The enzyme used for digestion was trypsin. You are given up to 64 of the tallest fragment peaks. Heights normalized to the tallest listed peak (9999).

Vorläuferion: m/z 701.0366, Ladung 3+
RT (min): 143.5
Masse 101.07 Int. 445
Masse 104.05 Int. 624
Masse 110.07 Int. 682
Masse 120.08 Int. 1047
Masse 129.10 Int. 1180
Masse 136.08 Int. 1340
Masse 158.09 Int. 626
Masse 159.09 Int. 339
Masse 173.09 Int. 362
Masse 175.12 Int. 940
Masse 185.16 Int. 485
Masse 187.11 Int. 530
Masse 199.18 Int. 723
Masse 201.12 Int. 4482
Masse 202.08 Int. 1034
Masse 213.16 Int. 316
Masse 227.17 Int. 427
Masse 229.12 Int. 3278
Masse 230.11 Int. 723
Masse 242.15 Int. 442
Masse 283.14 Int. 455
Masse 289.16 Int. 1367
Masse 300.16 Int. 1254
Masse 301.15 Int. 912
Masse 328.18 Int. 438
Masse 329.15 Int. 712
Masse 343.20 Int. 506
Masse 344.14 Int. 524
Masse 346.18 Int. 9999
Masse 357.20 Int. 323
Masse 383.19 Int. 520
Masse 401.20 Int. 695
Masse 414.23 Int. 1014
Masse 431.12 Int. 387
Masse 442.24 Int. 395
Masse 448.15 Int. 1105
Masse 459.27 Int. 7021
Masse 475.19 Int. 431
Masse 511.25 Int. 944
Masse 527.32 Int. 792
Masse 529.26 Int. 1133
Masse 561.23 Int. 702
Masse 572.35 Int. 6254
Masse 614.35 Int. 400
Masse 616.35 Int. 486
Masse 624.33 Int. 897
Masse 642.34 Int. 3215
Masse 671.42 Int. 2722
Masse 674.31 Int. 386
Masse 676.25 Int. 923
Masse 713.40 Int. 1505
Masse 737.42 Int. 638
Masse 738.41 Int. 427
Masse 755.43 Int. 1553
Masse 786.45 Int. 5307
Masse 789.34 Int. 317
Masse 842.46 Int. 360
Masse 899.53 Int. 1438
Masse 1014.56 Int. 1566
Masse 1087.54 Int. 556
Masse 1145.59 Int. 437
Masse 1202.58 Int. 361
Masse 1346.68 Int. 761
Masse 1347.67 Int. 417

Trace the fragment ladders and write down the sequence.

The precursor ion at m/z 701.0366 carries charge 3+, so its neutral mass is 2100.088 Da.

y-ion ladder, read starting at the C-terminus, from H2O plus a proton (19.018):
y1 175.12: +156.10 = R
y? 289.16: +114.04 = perhaps N, or G + G
y? 346.18: +57.02 = G
y? 459.27: +113.09 = L/I
y? 572.35: +113.08 = L/I
y? 671.42: +99.07 = V
y? 786.45: +115.03 = D
y? 899.53: +113.08 = L/I
y? 1014.56: +115.03 = D
y? 1145.59: +131.03 = M
y? 1346.68: +201.09 = possibly N + S (order not shown)
Subtract the last y ion from the whole peptide (MH+): 754.42 = a gap, not read here

Reading the b ions from the N-terminus, with a proton (1.007) as the start:
b2 229.12: +228.11 = possibly D + L/I, or E + V, or M + P (order not shown)
b3 300.16: +71.04 = A
b4 401.20: +101.04 = T
b5 529.26: +128.06 = Q
b6 642.34: +113.08 = L/I
b7 755.43: +113.09 = L/I
b8 842.46: +87.03 = S
b10 1087.54: +245.08 = possibly M + N (order not shown)
b11 1202.58: +115.04 = D

The complement of y 1145.59 lies 114.05 from b 842.46: N

From these steps alone: [228.11]ATQLLSNMDLDVLLG[114.04]R. L stands for leucine or isoleucine, which have the same mass.

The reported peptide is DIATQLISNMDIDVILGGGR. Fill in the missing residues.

DI accounts for the 228.11 gap (calc. 228.111).
GG accounts for the 114.04 gap (calc. 114.043).
Whole peptide: calculated 2100.089 Da, measured 2100.088.

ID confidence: high
Peak labels: y(1) 175.12, y(3) 289.16, y(4) 346.18, y(5) 459.27, y(6) 572.35, y(7) 671.42, y(8) 786.45, y(9) 899.53, y(10) 1014.56, y(11) 1145.59, y(13) 1346.68, b(2) 229.12, b(3) 300.16, b(4) 401.20, b(5) 529.26, b(6) 642.34, b(7) 755.43, b(8) 842.46, b(10) 1087.54, b(11) 1202.58, y(1)-NH3 158.09, y(4)-NH3 329.15, y(5)-NH3 442.24, b(4)-H2O 383.19, b(5)-H2O 511.25, b(6)-H2O 624.33, b(7)-H2O 737.42, a(2) 201.12, a(6) 614.35, int AT 173.09, int VI-CO 185.16, int LI-CO 199.18, int SN 202.08, int VI 213.16, int LI 227.17, int TQ 230.11, int QL 242.15, int ATQ-H2O 283.14, int ATQ 301.15, int IDV 328.18, int TQL 343.20, int DID 344.14, int IATQ 414.23, int SNMD 448.15, int MDID 475.19, imm. Q 101.07, imm. M 104.05